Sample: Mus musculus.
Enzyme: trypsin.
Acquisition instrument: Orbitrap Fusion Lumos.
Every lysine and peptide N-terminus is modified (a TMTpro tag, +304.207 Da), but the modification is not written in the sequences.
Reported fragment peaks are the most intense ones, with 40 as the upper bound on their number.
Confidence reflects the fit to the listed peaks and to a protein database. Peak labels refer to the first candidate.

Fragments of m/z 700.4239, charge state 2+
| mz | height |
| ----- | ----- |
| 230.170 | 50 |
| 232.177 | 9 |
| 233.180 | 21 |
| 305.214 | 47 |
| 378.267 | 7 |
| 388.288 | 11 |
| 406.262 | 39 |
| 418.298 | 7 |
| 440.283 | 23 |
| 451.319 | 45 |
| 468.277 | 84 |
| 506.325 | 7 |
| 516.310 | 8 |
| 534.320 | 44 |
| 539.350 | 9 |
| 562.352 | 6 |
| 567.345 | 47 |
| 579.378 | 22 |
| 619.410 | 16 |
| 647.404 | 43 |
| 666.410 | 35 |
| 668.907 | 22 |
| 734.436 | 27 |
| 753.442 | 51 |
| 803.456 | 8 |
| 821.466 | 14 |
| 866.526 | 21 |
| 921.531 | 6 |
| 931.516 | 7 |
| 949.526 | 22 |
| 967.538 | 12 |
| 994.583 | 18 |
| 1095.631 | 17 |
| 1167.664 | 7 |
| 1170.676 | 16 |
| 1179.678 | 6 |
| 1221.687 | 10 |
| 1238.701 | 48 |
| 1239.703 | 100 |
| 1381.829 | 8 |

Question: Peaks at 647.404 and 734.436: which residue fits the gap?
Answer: gap=87.032; residue=serine (S); residue mass=87.032

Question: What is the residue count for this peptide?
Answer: Length: 7 residues.

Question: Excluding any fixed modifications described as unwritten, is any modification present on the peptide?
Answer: No.

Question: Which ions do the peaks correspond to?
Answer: 753.44 y(4) | 305.21 whole tag | 451.32 y(1) | 534.32 b(2) | 647.40 b(3) | 406.26 b(1) | 666.41 y(3) | 734.44 b(4) | 949.53 b(6) | 579.38 y(2) | 866.53 y(5) | 994.58 y(6) | 619.41 a(3) | 821.47 b(5) | 803.46 b(5)-H2O | 516.31 b(2)-H2O | 931.52 b(6)-H2O | 506.33 a(2) | 378.27 a(1) | 562.35 y(2)-NH3 | 921.53 a(6)

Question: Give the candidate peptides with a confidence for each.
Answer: {"TQLSSQK": 0.99}

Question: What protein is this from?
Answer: V-type proton ATPase subunit H (Atp6v1h, Q8BVE3), residues 170 to 176.